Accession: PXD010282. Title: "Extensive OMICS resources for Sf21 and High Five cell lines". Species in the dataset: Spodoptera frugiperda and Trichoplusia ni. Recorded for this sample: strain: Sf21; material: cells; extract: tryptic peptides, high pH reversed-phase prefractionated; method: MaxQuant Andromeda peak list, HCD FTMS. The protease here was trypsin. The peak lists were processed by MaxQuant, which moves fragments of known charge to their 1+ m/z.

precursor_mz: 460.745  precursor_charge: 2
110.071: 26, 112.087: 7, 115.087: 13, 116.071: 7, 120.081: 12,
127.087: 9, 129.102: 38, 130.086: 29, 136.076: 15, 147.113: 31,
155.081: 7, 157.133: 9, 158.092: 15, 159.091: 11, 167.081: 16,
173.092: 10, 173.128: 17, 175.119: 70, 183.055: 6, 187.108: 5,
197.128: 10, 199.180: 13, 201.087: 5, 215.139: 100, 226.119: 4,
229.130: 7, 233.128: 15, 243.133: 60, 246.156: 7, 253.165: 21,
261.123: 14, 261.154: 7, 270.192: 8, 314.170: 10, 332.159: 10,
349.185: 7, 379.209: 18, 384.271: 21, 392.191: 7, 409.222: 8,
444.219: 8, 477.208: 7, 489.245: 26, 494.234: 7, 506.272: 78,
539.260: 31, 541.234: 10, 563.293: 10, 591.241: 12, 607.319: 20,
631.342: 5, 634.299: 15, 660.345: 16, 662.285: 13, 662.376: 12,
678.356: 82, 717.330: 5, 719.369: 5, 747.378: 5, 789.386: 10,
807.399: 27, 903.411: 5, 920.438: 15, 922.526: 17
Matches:
1. LEATPYAR (prob. 99%)
Mods: none; Molecular formula: C41H65N11O13; Calculated monoisotopic mass: 919.4763 Da; Cleavages seen: 7 of 7; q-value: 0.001; Precursor neutral mass: 919.475 Da
Explained peaks:
* 112.087 = Imm-R-NH3
* 136.076 = Imm-Y
* 155.081 = internal AT-H2O
* 158.092 = y1-NH3+
* 173.092 = internal AT
* 175.119 = y1+
* 201.087 = internal EA
* 215.139 = a2+
* 229.130 = y2-NH3+
* 233.128 = internal PY-CO
* 243.133 = b2+
* 246.156 = y2+
* 261.123 = internal PY
* 314.170 = b3+
* 332.159 = internal PYA
* 392.191 = y3-NH3+
* 409.222 = y3+
* 489.245 = y4-NH3+
* 506.272 = y4+
* 607.319 = y5+
* 660.345 = y6-H2O+
* 678.356 = y6+
* 789.386 = y7-H2O+
* 807.399 = y7+